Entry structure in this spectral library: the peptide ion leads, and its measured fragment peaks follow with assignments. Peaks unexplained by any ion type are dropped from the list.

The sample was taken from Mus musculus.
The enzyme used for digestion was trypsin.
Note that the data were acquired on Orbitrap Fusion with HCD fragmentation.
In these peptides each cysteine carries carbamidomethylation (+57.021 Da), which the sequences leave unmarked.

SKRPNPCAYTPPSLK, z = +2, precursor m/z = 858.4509
147.112 150 y1
260.202 85 y2
264.135 85 internal-PPS-H2O
282.147 146 internal-PPS
372.237 99 b3
395.231 86 internal-PPSL
444.283 137 y4
456.226 48 b8++
523.321 140 y5-H2O
541.336 999 y5
583.325 95 b5
642.386 74 y6
785.403 89 b14++
840.421 72 b7
849.435 110 prec-H2O++
849.920 90 prec-NH3++
911.445 64 b8
1046.520 117 a9
1074.528 185 b9
1147.568 413 a10
1157.551 249 b10-H2O
1175.565 475 b10
Conf.: near certain

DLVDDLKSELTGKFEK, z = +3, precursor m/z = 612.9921
147.112 47 y1
186.124 33 internal-GK
187.108 15 internal-VD-CO
201.124 999 a2
215.103 29 internal-VD
217.082 14 internal-SE
229.119 297 b2
231.061 25 internal-DD
242.187 42 internal-LK
258.146 48 y2-H2O
276.157 46 y2
287.172 28 internal-TGK
328.187 19 b3
330.132 193 internal-VDD
344.148 21 internal-DDL
415.221 37 a4
423.226 97 y3
431.215 16 internal-SELT
434.241 21 internal-TGKF
443.217 29 b4
458.262 17 internal-LKSE
462.240 14 internal-GKFE
551.321 26 y4
574.822 14 y10-H2O++
575.321 16 y10-H2O++ isotope
583.829 68 y10++
608.344 92 y5
640.368 78 y11++
697.885 52 y12++
709.393 130 y6
746.396 31 y13-H2O++
755.399 127 y13++
795.928 22 y14-H2O++
796.430 24 y14-H2O++ isotope
804.932 122 y14++
822.478 76 y7
933.510 15 y8-H2O
951.520 58 y8
1020.541 46 y9-H2O
1038.554 281 y9
1166.649 69 y10
Conf.: near certain

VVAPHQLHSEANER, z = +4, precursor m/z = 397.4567
141.101 109 internal-AP-CO
143.117 305 internal-VA-CO
158.092 64 y1-NH3
169.096 80 internal-AP
171.113 106 internal-VA
171.149 422 a2
175.118 372 y1
199.143 67 b2
207.123 131 internal-PH-CO
235.119 833 internal-PH
251.151 77 internal-LH
266.125 365 internal-HQ
287.134 57 y2-NH3
304.162 82 y2
363.180 262 internal-PHQ
379.208 208 internal-HQL
401.180 85 y3-NH3
407.532 94 y10+++
412.686 148 y7-H2O++
418.205 155 y3
421.691 166 y7++
434.216 72 internal-APHQ
472.219 57 y4-NH3
476.258 96 b9-H2O++
489.243 594 y4
533.262 100 y9-H2O++
533.752 140 y9-NH3++
600.279 85 y5-H2O
602.286 72 y10-NH3++
610.794 224 y10++
618.284 318 y5
687.308 113 y6-H2O
688.296 69 y6-NH3
705.317 999 y6
824.365 66 y7-H2O
825.357 87 y7-NH3
842.375 579 y7
938.444 54 y8-NH3
955.461 432 y8
1066.496 110 y9-NH3
1083.517 248 y9
Conf.: near certain